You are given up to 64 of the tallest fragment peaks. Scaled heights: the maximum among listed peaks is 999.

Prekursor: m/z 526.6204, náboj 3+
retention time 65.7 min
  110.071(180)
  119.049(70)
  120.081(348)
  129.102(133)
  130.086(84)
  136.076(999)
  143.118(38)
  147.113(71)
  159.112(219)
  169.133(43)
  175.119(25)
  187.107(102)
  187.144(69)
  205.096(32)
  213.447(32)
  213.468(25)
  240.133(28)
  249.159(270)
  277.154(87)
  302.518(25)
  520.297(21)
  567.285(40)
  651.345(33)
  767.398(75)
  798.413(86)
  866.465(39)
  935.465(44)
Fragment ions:
147.113  y1 +K
651.345  y6
798.413  y7 +F
935.465  y8 +H
277.154  b2 +YL
129.102  y1-H2O
130.086  y1-NH3
249.159  a2
110.071  imm H
120.081  imm F
136.076  imm Y
Match: YLVAPVHFAAQYAK (90%)
Calculated mass: 1576.8402 Da
Precursor error: -0.5 ppm
Explained intensity: 73%
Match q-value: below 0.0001
Order not shown by the fragments: Y1-L2, V3-V6, A9-A13

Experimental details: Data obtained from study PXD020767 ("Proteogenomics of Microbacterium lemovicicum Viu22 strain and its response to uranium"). Source species: Microbacterium sp. LEw-1055. Cleavage enzyme: trypsin. Which instrument? Q Exactive HF.